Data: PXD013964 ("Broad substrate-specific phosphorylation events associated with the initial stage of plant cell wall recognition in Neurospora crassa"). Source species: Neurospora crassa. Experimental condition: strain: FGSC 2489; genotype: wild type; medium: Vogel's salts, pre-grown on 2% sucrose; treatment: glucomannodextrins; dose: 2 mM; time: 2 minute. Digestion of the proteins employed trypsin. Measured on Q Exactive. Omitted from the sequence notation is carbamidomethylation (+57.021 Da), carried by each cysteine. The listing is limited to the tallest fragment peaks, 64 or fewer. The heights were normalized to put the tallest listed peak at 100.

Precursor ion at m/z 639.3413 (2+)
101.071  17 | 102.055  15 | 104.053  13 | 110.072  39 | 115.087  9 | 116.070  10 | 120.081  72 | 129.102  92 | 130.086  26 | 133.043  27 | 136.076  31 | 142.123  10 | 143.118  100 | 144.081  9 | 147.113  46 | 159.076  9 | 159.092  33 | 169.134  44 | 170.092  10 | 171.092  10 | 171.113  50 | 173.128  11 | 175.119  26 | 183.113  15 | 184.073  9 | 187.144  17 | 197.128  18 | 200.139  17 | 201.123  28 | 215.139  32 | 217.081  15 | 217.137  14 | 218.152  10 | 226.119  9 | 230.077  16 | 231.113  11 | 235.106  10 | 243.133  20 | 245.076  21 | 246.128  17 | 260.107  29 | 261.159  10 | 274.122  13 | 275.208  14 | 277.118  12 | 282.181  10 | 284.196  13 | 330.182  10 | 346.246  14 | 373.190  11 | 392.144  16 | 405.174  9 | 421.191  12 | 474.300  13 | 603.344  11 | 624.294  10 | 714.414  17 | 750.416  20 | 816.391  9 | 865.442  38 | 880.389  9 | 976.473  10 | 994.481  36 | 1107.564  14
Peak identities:
101.07: Imm-Q
102.06: Imm-E
120.08: Imm-F
129.10: y1-H2O
130.09: y1-NH3
143.12: a2
147.11: y1
171.11: b2
275.21: y2
284.20: b3
346.25: y3
392.14: EDF internal
405.17: FEQ internal
474.30: y4
603.34: y5
750.42: y6
865.44: y7
976.47: y8-H2O
994.48: y8
1107.56: y9
Call: GLLEDFEQAKK
Conf.: 0.99
Close rivals: none close
Elemental formula: C57H92N14O19
Theoretical neutral mass: 1276.6663 Da
Error: +1.4 ppm
Intensity explained: 46%
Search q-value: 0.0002
Protein: cysteine--tRNA ligase (NCU05642, Q7S618)
Species: Neurospora crassa
Precursor neutral mass: 1276.668 Da